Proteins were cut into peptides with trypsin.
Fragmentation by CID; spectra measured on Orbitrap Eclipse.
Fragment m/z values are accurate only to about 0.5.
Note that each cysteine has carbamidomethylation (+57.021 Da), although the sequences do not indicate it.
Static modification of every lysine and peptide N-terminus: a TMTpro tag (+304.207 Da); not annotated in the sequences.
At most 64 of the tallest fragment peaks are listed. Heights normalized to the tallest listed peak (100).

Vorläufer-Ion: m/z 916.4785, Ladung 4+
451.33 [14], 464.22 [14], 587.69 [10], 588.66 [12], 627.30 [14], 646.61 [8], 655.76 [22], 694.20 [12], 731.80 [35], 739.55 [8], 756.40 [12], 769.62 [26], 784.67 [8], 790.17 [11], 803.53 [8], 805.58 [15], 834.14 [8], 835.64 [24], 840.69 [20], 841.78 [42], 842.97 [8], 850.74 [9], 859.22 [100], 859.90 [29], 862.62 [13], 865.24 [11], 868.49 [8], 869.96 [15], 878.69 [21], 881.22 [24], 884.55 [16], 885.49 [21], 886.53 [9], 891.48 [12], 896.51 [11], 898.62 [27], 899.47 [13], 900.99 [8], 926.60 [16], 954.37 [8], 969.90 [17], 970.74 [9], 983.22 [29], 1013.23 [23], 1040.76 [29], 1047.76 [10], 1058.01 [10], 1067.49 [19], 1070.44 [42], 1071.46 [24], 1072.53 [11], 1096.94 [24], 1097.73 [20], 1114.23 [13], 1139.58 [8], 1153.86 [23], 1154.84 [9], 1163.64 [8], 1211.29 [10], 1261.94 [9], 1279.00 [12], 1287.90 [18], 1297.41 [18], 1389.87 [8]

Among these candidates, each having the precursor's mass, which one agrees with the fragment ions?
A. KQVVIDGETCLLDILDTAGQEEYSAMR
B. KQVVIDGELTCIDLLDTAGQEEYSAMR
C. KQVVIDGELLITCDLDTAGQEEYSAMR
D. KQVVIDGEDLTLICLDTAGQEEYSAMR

A, KQVVIDGETCLLDILDTAGQEEYSAMR. Totals of matched b and y ions: 21 for A, 19 for B, 16 for C and 16 for D.

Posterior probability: 99%
Fragment matches: [(464.22, "y4"), (627.30, "y5"), (646.61, "b6²⁺"), (739.55, "b8²⁺"), (756.40, "y6"), (790.17, "b9²⁺"), (868.49, "y7-NH3"), (869.96, "b10²⁺"), (885.49, "y7"), (886.53, "y7 13C"), (926.60, "b11²⁺"), (983.22, "b12²⁺"), (1013.23, "y8"), (1040.76, "b13²⁺"), (1070.44, "y9"), (1071.46, "y9 13C"), (1153.86, "b15²⁺"), (1211.29, "b16²⁺"), (1261.94, "b17²⁺"), (1297.41, "b18²⁺"), (1389.87, "b20²⁺")]